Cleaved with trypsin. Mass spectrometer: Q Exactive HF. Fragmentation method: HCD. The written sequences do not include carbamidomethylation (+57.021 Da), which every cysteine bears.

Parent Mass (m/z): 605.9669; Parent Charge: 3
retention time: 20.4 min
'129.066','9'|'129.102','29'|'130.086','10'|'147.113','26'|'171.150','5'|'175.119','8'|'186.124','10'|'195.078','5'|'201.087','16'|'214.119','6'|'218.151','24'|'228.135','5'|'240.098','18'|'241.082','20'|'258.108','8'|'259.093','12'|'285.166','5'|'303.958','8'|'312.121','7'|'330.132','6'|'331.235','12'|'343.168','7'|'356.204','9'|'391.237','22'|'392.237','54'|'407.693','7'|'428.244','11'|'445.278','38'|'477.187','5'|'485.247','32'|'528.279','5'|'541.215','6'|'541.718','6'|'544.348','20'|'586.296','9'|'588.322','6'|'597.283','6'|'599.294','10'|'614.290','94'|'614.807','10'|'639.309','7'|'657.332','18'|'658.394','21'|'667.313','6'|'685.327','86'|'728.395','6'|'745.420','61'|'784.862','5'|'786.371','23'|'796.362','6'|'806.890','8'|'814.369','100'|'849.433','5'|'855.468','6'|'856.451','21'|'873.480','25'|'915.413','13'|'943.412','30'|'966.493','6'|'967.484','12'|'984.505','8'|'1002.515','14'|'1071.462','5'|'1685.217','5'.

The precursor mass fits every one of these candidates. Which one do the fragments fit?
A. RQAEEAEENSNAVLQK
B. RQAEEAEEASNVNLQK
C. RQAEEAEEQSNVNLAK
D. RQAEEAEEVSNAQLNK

C = RQAEEAEEQSNVNLAK.

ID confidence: 99%
Marked peaks:
* 147.113 = y1
* 218.151 = y2
* 331.235 = y3
* 445.278 = y4
* 544.348 = y5
* 658.394 = y6
* 745.420 = y7
* 873.480 = y8
* 1002.515 = y9
* 285.166 = b2
* 356.204 = b3
* 485.247 = b4
* 614.290 = b5
* 685.327 = b6
* 343.168 = b6++
* 814.369 = b7
* 407.693 = b7++
* 943.412 = b8
* 1071.462 = b9
* 129.102 = y1-H2O
* 130.086 = y1-NH3
* 728.395 = y7-NH3
* 855.468 = y8-H2O
* 856.451 = y8-NH3
* 984.505 = y9-H2O
* 667.313 = b6-H2O
* 796.362 = b7-H2O
* 586.296 = a5
* 657.332 = a6
* 786.371 = a7
* 915.413 = a8
* 186.124 = internal-NV-CO
* 201.087 = internal-AE
* 214.119 = internal-NV
* 228.135 = internal-NL
* 240.098 = internal-EQ-H2O
* 241.082 = internal-EE-H2O
* 258.108 = internal-EQ
* 259.093 = internal-EE
* 312.121 = internal-AEE-H2O
* 330.132 = internal-AEE